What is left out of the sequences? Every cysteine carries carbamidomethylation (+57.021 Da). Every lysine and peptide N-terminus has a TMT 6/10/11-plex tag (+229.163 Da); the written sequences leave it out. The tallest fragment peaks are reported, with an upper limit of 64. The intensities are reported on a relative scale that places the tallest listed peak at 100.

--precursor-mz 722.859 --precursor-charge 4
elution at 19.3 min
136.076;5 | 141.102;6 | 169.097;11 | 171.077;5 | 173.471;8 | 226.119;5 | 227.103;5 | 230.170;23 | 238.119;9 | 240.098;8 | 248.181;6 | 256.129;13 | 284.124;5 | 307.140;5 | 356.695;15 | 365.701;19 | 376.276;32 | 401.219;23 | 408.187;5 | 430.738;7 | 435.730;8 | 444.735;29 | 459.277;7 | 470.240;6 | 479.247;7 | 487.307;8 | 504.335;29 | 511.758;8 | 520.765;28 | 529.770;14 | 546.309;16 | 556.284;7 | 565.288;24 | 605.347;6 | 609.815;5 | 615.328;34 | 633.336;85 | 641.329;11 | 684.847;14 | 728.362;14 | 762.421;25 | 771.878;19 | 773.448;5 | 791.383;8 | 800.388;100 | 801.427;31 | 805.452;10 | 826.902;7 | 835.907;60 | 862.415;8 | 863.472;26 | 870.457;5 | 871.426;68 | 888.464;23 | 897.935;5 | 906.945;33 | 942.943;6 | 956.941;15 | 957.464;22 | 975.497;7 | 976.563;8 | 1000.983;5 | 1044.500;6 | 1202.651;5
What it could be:
1. ASASSPASSTAAAGSSSGPELTEEQK plus a sodium ion in place of a proton (+21.982 Da), site not determined (confidence 90%)
Source protein: Small glutamine-rich tetratricopeptide repeat-containing protein 2-like protein (CTHT_0031300, G0S4K2)
Protein positions: 83-108
Organism: Chaetomium thermophilum
Precursor neutral mass: 2887.407 Da
Assigned peaks: {"y1": 376.28, "y2": 504.34, "y4": 762.42, "y5": 863.47, "y9++": 641.33, "y10++": 684.85, "y11++": 728.36, "y12++": 771.88, "y13++": 800.39, "y14++": 835.91, "y15++": 871.43, "y16++": 906.95, "y17++": 957.46, "y18++": 1000.98, "y19++": 1044.50, "b3": 459.28, "b4": 546.31, "b5": 633.34, "b7": 801.43, "b8": 888.46, "b9": 975.50, "y2-NH3": 487.31, "y13-H2O++": 791.38, "y14-H2O++": 826.90, "y15-H2O++": 862.42, "y16-H2O++": 897.94, "b5-H2O": 615.33, "b8-H2O": 870.46, "a5": 605.35, "internal PA-CO": 141.10, "internal PA": 169.10, "internal SPA-H2O": 238.12, "internal SPA": 256.13, "whole tag": 230.17}

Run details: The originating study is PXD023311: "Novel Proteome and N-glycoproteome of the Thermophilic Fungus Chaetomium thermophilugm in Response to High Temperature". The sample is from Thermochaetoides thermophila. The sample was digested using trypsin. Spectra from Q Exactive Plus, fragmentation method HCD.